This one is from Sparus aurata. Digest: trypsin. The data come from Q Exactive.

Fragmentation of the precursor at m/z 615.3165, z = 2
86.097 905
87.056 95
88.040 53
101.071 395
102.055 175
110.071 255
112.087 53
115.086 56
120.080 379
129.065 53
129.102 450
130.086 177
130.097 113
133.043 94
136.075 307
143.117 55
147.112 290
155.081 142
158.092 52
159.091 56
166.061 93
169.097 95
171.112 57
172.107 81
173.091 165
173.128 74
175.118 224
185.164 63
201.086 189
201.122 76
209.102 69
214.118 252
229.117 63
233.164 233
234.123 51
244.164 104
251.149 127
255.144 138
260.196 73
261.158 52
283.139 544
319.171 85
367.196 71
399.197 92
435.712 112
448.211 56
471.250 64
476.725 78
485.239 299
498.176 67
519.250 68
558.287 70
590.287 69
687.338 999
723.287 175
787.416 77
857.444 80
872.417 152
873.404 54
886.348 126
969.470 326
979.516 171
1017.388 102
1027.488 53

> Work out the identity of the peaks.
{"86.097": "L/I immonium", "101.071": "Q immonium", "102.055": "E immonium", "112.087": "R-NH3 immonium", "120.080": "F immonium", "158.092": "y1-NH3", "175.118": "y1", "233.164": "a2", "261.158": "b2", "283.139": "internal-PGQ", "319.171": "y3", "399.197": "y8-H2O^2", "448.211": "y4", "476.725": "y10-NH3^2", "485.239": "y10^2", "519.250": "y5", "590.287": "y6", "687.338": "y7", "872.417": "y9", "969.470": "y10"}

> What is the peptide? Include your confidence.
LFPGQPAAESGR
Confidence: 99%

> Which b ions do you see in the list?
b2.

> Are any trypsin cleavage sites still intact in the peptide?
Zero missed sites.